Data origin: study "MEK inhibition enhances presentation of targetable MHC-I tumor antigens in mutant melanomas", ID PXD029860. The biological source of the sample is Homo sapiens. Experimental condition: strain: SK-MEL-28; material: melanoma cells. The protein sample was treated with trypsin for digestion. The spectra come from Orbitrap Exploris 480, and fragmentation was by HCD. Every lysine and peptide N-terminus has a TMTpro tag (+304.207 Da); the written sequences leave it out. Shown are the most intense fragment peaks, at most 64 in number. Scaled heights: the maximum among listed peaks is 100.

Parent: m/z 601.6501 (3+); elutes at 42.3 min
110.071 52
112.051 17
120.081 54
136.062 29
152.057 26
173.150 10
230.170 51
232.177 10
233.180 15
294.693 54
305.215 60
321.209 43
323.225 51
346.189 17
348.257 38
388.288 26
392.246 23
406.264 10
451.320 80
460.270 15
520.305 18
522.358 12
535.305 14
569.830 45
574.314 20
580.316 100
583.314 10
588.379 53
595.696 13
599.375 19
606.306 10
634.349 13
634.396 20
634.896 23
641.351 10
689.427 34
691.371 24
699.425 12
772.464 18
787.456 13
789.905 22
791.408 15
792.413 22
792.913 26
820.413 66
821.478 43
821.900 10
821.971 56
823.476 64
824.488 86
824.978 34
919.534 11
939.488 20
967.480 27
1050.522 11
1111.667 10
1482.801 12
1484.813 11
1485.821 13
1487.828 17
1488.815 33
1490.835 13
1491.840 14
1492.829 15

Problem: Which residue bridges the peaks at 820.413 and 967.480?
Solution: A difference of 147.067 is observed; it matches phenylalanine (F), residue mass 147.068.

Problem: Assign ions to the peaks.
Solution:
m/z 580.316: p-CH4SO³⁺
m/z 451.320: y1
m/z 820.413: b5
m/z 305.215: tag ion
m/z 294.693: y2²⁺
m/z 120.081: immonium F
m/z 588.379: y2
m/z 110.071: immonium H
m/z 689.427: y3
m/z 967.480: b6
m/z 691.371: b4
m/z 392.246: b1
m/z 792.413: a5
m/z 939.488: a6
m/z 772.464: y4-CH4SO
m/z 520.305: b2
m/z 634.349: b3
m/z 919.534: y5-CH4SO
m/z 1050.522: b7-CH4SO

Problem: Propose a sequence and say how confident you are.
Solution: SQNGEFM(ox)THK
Confidence: 0.99
Competing matches: none